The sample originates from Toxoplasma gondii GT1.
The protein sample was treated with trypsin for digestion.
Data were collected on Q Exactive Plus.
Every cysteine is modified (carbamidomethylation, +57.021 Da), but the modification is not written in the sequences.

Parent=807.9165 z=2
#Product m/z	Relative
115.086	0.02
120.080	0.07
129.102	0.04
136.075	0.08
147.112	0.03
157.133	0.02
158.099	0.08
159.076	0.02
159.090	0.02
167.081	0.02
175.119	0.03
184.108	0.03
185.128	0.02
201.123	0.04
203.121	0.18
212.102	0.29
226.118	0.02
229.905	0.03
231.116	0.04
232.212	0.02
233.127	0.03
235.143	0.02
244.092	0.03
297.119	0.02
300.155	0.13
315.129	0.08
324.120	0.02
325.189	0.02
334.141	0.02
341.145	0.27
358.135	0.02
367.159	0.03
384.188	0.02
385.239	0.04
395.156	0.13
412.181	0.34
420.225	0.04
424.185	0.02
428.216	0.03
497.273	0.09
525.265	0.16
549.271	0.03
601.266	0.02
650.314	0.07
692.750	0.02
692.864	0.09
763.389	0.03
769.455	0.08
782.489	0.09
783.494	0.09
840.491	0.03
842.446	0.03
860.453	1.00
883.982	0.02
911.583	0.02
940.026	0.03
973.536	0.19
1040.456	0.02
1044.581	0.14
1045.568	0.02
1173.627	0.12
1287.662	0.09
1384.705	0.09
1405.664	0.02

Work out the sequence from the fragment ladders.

The precursor appears at m/z 807.9165 with charge 2+; its neutral mass is 1613.818 Da.

Reading the y ions from the C-terminus, with water plus a proton (19.018) as the start:
y1 147.112: +128.094 = K
y3 420.225: +273.113 = a gap that may be C(+57.02) + L/I, or S + W (this step gives no order)
y4 549.271: +129.046 = E
y5 650.314: +101.043 = T
y6 763.389: +113.075 = L/I
y7 860.453: +97.064 = P
y8 973.536: +113.083 = L/I
y9 1044.581: +71.045 = A
y10 1173.627: +129.046 = E
y11 1287.662: +114.035 = N
y12 1384.705: +97.043 = P
The last y ion falls 230.12 short of MH+, which corresponds to a gap that may be M + V (this step gives no order)

Result: [230.12]PNEALPLTE[273.113]K, incomplete where a mass is shown. Read L as L or I.

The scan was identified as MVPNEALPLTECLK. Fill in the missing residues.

230.12 = MV (calculated 230.109)
273.113 = C[+57.0215]L (calculated 273.115)
Peptide mass: 1613.816 Da (calculated).

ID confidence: confident
Fragment ions:
- 129.102: y1-H2O
- 147.112: y1
- 157.133: internal AL-CO
- 184.108: internal PN-CO
- 185.128: internal AL
- 203.121: a2
- 212.102: internal PN
- 231.116: b2
- 244.092: internal NE
- 297.119: internal NEA-H2O
- 315.129: internal NEA
- 341.145: internal PNE
- 412.181: internal PNEA
- 420.225: y3
- 428.216: internal NEAL
- 525.265: internal PNEAL
- 549.271: y4
- 601.266: internal PLTEC
- 650.314: y5
- 692.864: y12++
- 763.389: y6
- 842.446: y7-H2O
- 860.453: y7
- 973.536: y8
- 1044.581: y9
- 1173.627: y10
- 1287.662: y11
- 1384.705: y12